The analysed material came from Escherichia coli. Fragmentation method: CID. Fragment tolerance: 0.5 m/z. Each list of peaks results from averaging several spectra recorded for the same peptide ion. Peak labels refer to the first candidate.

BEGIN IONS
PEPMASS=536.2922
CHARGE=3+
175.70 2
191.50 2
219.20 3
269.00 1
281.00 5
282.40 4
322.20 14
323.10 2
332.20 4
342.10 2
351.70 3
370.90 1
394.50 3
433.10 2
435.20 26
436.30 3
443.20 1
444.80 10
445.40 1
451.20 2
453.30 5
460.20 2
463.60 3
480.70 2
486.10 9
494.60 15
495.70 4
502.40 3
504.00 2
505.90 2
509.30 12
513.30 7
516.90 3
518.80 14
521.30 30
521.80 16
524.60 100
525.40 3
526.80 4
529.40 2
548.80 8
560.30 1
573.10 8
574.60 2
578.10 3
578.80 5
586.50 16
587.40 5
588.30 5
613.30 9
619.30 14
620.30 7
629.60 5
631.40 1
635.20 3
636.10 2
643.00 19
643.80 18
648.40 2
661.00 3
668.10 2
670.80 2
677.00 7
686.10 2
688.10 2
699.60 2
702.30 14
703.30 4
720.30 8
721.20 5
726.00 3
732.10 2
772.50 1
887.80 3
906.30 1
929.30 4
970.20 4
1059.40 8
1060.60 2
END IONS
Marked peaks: b10-18^2 = 521.30 | y3 = 435.20 | b11^2 = 586.50 | b9^2 = 494.60 | y5 = 619.30 | b6 = 702.30 | y2 = 322.20 | b9-18^2 or b9-17^2 = 486.10 | b10 = 1059.40 | y6 = 720.30 | b5 = 573.10 | y5 iso1 = 620.30 | y8^2 = 453.30 | b3 = 332.20 | y3 iso1 = 436.30 | b2 = 219.20 | b4 = 460.20 | b10 iso1 = 1060.60
Peptide: M(ox)ALQLEGQTALLFR
How sure: 0.99
Modifications: oxidation on M1
Explained intensity: 35%
Backbone bonds with an ion: 10 of 13
Protein: Putative acyl-CoA dehydrogenase AidB (aidB, P33224)
Position in protein: 344-357
Residues the ladder does not order: M1-A2, G7-Q8, F13-R14